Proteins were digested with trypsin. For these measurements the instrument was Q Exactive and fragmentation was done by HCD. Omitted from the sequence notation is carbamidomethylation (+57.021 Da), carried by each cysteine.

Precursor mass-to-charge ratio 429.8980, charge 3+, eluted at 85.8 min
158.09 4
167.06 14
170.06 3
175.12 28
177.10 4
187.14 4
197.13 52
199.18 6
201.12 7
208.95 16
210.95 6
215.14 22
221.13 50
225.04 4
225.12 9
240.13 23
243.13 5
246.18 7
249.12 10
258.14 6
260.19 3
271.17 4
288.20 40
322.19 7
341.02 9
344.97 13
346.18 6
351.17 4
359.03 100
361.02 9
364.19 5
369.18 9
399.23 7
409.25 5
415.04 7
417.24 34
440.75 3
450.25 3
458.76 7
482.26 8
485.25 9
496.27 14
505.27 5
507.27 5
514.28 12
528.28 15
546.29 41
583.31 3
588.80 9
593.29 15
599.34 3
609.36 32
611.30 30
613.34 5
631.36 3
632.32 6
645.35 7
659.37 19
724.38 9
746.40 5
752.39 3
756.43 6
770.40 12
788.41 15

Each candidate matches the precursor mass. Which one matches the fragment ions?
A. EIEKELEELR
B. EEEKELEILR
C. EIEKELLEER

EIEKELEELR, option A. Matching the b and y ions to the spectrum gives 8 for A, 2 for B and 6 for C.

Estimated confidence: 0.99
Fragment assignments: 158.09 -> y1-NH3+, 175.12 -> y1+, 215.14 -> a2+, 225.12 -> b2-H2O+, 243.13 -> b2+, 271.17 -> y2-NH3+, 288.20 -> y2+, 399.23 -> y3-H2O+, 417.24 -> y3+, 458.76 -> y7++, 482.26 -> b4-H2O+, 514.28 -> y8-H2O++, 528.28 -> y4-H2O+, 546.29 -> y4+, 611.30 -> b5-H2O+, 659.37 -> y5+, 724.38 -> b6-H2O+, 770.40 -> y6-H2O+, 788.41 -> y6+